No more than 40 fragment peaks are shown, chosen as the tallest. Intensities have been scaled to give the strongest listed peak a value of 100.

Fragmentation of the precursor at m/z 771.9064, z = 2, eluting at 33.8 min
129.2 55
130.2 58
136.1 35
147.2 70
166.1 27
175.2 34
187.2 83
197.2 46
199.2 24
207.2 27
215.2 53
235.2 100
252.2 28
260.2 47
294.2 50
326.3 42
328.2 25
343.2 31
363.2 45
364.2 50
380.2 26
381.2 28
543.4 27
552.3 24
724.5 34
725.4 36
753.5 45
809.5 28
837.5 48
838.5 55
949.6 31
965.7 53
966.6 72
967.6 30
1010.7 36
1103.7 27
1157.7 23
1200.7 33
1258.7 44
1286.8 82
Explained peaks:
mz,ion
175.2,y1 +R
343.2,y3 +PA
724.5,y6 +FSF
837.5,y7 +I
965.7,y8 +Q
215.2,b2 +IT
966.6,b8
1200.7,b10 +SF
197.2,b2-H2O
326.3,b3-H2O
949.6,b8-NH3
187.2,a2
967.6,b8 isotope
Assignment: ITEPHQIFSFPAR (confidence 99%)
PTMs: none | Theoretical neutral mass: 1541.7991 Da | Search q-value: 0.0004 | From protein: Hexamerin 110 (Hex110, A0A7M6UMR7) | Neutral mass: 1541.798 Da

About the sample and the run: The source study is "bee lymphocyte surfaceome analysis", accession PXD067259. The sample derives from Apis mellifera. The proteins had been digested by trypsin. Run on Orbitrap Exploris 240, fragmented with HCD. Fragment tolerance: 0.5 m/z.